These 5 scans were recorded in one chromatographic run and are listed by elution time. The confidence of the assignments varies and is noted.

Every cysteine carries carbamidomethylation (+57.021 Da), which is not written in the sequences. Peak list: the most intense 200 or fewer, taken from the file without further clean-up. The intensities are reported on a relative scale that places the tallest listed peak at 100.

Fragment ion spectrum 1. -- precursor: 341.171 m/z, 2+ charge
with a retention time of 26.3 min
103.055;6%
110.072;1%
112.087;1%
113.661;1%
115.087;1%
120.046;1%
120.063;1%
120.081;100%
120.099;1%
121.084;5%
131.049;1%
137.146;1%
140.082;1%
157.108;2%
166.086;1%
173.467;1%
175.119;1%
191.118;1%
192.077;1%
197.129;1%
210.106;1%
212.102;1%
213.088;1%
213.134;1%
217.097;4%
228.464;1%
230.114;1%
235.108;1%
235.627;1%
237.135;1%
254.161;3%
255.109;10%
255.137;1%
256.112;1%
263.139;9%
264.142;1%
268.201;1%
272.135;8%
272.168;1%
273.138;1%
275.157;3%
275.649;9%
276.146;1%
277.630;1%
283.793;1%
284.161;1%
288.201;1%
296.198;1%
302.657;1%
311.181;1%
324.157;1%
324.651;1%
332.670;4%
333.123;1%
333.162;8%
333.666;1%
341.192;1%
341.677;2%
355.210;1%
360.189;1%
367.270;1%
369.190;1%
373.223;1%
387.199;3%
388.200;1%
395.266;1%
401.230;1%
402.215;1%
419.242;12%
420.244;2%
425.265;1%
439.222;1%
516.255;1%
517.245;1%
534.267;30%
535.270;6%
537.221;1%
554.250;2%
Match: FSGSAGR
Probability correct: 30%
Peak identities: immonium R-NH3 (112.09), immonium F (120.08), immonium F M+1 (121.08), y1-H2O (157.11), y1 (175.12), b2-H2O (217.10), b2 (235.11), y6-H2O (516.26), y6-NH3 (517.25), y6 (534.27), y6 M+1 (535.27)

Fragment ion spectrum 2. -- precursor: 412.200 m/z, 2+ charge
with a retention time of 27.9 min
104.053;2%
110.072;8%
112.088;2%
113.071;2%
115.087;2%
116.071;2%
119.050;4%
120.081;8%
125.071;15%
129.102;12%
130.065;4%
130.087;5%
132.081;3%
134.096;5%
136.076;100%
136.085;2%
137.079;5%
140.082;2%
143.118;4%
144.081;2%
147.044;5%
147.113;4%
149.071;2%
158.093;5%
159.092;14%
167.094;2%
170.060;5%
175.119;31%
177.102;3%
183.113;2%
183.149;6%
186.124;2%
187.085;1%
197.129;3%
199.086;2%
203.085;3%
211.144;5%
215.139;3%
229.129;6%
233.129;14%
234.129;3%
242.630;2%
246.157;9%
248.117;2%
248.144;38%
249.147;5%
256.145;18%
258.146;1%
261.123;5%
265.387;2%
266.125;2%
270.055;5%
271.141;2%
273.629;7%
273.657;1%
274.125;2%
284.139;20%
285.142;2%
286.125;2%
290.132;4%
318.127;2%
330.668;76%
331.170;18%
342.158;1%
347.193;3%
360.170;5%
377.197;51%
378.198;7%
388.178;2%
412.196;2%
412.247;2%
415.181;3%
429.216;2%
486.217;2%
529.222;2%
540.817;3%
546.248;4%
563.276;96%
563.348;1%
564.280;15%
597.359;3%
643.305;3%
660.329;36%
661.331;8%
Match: not identified

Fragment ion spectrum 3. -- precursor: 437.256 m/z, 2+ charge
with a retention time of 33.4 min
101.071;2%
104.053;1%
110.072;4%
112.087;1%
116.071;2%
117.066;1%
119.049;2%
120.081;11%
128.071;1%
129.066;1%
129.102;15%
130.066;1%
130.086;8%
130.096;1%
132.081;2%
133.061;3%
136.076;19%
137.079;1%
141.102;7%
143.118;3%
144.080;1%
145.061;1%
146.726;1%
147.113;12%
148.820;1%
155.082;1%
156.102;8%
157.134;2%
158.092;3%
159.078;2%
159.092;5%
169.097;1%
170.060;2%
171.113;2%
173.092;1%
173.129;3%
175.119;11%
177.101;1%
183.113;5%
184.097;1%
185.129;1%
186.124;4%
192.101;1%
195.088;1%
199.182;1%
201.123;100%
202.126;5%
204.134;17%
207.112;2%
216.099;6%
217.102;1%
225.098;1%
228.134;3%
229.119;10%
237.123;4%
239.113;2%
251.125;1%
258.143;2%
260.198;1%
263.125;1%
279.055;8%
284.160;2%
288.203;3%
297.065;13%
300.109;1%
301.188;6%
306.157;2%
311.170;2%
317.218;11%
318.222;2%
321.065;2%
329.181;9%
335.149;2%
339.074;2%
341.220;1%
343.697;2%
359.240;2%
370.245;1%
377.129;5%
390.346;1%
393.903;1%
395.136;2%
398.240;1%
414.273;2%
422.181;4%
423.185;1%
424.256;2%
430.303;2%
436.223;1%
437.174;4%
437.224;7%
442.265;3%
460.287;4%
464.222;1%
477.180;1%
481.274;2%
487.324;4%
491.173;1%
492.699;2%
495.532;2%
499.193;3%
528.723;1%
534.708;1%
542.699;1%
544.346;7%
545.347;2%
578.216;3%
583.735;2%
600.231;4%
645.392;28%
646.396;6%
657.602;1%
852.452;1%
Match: DITGGLLGK
Probability correct: 99%
Calculated monoisotopic mass: 872.4967 Da; Matched intensity: 52%; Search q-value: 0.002; Stretches of unproven order: D1-I2
Peak identities: y1-H2O (129.10), y1-NH3 (130.09), int. GL-CO (143.12), y1 (147.11), int. TG (159.08), int. GL (171.11), y2-H2O (186.12), a2 (201.12), a2 M+1 (202.13), y2 (204.13), int. TGG (216.10), int. TGG M+1 (217.10), int. GGL (228.13), b2 (229.12), y3 (317.22), y3 M+1 (318.22), int. ITGG (329.18), int. GGLL (341.22), y4 (430.30), y5 (487.32), y6 (544.35), y6 M+1 (545.35), y7 (645.39), y7 M+1 (646.40)

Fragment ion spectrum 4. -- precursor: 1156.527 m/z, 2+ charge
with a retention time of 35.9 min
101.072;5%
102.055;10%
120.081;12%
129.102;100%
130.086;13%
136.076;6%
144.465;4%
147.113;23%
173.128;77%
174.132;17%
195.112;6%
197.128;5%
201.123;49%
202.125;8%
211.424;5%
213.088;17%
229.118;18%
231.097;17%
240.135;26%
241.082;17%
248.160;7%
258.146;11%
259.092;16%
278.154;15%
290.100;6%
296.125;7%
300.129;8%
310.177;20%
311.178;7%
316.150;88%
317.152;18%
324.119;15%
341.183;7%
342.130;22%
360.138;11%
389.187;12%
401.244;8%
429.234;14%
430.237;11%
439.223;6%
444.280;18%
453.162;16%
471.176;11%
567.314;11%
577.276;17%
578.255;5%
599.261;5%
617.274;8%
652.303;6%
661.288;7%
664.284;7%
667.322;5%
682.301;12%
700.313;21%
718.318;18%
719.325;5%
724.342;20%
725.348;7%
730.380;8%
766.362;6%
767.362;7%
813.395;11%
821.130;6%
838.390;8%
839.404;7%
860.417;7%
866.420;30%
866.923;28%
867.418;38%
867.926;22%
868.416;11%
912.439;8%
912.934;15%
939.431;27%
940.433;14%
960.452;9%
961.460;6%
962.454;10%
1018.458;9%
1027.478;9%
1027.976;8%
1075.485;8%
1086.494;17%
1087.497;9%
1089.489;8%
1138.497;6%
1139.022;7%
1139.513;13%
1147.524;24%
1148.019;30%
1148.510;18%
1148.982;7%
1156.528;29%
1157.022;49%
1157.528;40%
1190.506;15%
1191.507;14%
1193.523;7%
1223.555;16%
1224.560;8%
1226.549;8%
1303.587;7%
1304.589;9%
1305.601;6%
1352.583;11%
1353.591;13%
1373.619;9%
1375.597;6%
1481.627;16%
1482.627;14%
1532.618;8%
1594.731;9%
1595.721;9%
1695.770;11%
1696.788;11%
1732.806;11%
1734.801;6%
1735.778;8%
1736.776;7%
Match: not identified

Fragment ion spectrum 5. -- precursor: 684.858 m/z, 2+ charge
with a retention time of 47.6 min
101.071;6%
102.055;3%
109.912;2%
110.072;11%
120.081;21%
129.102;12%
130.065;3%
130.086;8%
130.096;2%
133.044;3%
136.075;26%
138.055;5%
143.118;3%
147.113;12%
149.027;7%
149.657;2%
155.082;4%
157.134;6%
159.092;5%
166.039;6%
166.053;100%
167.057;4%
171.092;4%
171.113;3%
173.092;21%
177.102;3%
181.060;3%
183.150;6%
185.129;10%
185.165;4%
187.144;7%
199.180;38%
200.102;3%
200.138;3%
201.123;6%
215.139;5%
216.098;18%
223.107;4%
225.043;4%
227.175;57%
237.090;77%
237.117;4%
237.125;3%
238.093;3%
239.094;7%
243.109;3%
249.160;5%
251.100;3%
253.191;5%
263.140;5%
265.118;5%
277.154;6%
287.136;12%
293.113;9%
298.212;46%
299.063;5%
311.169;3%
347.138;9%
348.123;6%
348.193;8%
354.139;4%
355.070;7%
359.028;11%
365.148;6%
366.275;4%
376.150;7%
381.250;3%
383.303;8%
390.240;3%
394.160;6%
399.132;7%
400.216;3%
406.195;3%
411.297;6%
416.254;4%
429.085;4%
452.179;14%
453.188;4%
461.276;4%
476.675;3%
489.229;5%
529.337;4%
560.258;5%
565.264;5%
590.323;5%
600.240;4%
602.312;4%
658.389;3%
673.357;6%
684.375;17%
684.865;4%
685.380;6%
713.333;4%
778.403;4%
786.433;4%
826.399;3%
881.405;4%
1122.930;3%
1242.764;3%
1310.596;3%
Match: none found

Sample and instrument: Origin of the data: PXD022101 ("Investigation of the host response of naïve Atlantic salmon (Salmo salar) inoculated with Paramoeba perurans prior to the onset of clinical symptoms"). Sampled organism(s): Salmo salar. Recorded for this sample: material: blood serum. The proteins had been digested by trypsin. Fragmentation by HCD; spectra measured on Q Exactive.